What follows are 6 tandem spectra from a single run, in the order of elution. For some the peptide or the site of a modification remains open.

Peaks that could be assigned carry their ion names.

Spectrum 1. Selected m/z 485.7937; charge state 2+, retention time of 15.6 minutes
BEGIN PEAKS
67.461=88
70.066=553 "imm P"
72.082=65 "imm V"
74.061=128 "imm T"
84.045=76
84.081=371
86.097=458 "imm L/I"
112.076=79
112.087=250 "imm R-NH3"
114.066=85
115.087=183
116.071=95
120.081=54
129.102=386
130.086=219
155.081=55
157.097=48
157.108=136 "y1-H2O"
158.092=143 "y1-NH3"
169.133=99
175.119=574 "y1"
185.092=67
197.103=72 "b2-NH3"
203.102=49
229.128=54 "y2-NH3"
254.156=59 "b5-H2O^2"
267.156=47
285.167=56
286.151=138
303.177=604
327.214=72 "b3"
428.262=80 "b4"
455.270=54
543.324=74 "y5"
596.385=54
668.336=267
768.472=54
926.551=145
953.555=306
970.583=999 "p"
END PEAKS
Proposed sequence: RGLTPVTAR, probable
Mods: none
Elemental formula: C41H75N15O12

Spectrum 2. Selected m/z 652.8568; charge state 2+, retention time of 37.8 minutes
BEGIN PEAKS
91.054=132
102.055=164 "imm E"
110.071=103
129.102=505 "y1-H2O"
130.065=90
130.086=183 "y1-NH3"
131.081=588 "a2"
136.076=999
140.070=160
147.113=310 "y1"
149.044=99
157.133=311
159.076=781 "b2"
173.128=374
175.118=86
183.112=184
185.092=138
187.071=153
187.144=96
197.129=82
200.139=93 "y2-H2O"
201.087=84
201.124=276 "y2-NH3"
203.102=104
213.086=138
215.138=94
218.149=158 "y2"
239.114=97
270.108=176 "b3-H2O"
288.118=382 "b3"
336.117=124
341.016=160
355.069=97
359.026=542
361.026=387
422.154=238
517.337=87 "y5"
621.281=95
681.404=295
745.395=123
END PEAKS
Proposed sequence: SAEVTNSVSLVAK, possible / SAEVTNSVSIVAK, possible
Leucine and isoleucine cannot be told apart here.

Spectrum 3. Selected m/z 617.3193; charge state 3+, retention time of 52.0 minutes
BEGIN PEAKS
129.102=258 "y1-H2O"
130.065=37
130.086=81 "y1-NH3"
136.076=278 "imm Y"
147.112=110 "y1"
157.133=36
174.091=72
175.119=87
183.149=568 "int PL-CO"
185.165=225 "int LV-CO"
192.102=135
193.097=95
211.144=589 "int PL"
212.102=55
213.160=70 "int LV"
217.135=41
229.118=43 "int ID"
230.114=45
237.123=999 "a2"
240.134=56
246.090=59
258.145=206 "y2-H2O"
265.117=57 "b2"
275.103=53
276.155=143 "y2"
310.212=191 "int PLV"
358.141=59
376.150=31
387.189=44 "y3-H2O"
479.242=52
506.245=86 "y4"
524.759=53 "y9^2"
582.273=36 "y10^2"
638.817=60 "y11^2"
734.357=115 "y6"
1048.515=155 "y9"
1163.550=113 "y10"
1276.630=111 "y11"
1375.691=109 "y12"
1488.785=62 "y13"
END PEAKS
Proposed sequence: TYPLVIDGEKVETEEK, confident
Mods: none
Elemental formula: C82H132N18O30

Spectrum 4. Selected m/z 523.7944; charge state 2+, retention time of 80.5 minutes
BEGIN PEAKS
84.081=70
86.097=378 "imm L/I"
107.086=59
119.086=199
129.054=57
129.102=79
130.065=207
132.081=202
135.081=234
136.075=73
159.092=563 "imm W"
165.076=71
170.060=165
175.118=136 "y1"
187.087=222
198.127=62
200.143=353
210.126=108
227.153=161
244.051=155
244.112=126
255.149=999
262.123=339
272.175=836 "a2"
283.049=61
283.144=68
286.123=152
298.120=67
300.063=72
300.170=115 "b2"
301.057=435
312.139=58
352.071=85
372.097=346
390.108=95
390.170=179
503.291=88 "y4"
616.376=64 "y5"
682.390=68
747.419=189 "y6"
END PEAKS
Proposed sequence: WIMLSQLR, confident
Mods: none
Elemental formula: C48H79N13O11S

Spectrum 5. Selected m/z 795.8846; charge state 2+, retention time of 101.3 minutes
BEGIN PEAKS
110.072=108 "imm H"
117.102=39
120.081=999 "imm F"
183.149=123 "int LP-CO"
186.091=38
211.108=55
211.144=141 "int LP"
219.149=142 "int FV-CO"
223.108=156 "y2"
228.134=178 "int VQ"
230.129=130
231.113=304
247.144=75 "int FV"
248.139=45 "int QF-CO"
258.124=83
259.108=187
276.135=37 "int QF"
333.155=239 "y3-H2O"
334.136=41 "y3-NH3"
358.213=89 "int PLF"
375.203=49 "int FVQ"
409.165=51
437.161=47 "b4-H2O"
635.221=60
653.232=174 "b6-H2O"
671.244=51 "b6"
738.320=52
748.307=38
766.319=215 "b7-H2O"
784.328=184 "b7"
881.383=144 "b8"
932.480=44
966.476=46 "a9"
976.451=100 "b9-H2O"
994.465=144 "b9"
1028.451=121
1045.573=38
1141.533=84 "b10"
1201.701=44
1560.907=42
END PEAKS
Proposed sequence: EMGHTDLPLFVQFG, probable
Mods: none
Elemental formula: C73H107N17O21S

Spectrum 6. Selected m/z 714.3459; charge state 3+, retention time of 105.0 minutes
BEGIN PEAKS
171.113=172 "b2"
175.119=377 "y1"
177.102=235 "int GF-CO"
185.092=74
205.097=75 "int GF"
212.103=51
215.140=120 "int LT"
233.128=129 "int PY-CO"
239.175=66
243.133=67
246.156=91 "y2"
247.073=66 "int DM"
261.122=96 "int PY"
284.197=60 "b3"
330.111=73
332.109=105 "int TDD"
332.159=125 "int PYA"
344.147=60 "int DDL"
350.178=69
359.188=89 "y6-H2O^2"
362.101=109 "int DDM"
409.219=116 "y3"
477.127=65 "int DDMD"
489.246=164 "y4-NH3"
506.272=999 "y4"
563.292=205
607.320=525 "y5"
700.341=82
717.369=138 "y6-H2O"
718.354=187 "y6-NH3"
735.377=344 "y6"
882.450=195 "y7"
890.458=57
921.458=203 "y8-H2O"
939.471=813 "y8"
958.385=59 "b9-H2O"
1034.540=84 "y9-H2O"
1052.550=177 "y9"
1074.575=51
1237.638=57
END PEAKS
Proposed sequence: GLLTDDMDDLLGFQTPYAR, confident
Mods: none
Elemental formula: C94H145N23O32S

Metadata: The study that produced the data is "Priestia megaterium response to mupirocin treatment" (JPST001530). The sample was sourced from Priestia megaterium NBRC 15308 = ATCC 14581. The sample: strain: NBRC 15308 (ATCC 14581). Proteolysis: trypsin. Acquisition was done on Q Exactive.